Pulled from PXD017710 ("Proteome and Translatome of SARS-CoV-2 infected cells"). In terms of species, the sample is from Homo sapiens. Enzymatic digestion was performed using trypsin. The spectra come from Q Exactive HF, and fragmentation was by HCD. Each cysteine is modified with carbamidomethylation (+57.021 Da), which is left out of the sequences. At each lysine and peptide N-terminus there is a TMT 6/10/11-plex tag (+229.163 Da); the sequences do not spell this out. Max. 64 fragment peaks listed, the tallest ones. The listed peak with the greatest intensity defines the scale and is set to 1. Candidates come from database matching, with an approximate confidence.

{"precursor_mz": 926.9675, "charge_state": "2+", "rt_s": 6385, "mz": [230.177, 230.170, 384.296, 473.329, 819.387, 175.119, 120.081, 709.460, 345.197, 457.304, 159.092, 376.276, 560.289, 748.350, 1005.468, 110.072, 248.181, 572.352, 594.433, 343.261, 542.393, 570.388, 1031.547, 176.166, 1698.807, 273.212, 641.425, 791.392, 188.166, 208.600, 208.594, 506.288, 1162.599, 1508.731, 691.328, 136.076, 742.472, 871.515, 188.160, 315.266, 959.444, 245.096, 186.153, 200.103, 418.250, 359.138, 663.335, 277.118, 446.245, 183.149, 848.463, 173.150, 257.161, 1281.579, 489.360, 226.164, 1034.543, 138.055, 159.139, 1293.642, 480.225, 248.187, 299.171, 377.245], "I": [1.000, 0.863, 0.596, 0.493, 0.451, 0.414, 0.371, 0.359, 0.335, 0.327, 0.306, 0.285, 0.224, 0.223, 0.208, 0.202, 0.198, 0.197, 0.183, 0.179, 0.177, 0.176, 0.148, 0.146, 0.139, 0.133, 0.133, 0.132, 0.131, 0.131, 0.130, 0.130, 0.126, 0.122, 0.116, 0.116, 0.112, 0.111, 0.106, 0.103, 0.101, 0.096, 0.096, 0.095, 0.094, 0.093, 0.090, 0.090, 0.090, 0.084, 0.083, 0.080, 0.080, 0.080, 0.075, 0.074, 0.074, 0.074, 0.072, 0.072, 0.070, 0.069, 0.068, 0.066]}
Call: DTNMGAWFEAQVVR
Assignment confidence: 99%
Chemical formula: C79[13C]4H126N21[15N]O24S | Calculated mass: 1851.9141 Da | Intensity explained: 40% | Organism: Homo sapiens
Peak labels: 120.081 (imm F); 159.092 (imm W); 175.119 (y1); 230.170 (cleaved tag); 257.161 (y2-NH3); 299.171 (internal-AQV); 345.197 (b1); 418.250 (a2); 446.245 (b2); 560.289 (b3); 572.352 (y5); 663.335 (a4); 691.328 (b4); 748.350 (b5); 791.392 (a6); 819.387 (b6); 848.463 (y7); 1005.468 (b7); 1034.543 (y8); 1162.599 (y10); 1281.579 (b9); 1293.642 (y11); 1508.731 (y13)